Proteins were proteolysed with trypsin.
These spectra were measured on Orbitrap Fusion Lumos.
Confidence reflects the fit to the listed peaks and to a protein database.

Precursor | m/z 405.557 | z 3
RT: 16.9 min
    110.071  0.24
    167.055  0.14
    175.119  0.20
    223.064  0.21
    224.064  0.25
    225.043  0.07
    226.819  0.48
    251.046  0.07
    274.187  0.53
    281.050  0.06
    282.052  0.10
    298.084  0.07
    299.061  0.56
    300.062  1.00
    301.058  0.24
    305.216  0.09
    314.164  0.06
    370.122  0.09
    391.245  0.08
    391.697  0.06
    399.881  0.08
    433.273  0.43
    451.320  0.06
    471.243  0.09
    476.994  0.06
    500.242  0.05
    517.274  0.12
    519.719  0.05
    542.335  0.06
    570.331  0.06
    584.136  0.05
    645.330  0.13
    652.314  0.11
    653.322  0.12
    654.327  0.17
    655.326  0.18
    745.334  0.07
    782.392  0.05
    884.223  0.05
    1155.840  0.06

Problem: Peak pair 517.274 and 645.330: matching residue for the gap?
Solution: The spacing comes out at 128.056. That corresponds to glutamine (Q), residue mass 128.059.

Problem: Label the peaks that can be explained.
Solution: 175.119 y1 +R; 274.187 y2 +V; 517.274 y4 +QD; 645.330 y5 +Q; 782.392 y6 +H; 391.697 y6²⁺; 433.273 b1 +(tmtpro)-Q; 570.331 b2 +H; 471.243 b5²⁺ +QQD; 500.242 y4-NH3; 314.164 y5-H2O²⁺; 542.335 a2; 399.881 prec-NH3³⁺; 110.071 immonium H; 305.216 intact tag

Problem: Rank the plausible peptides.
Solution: {"(tmtpro)-QHQQDVR": "99%"}

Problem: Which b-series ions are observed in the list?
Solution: b1, b2 and b5.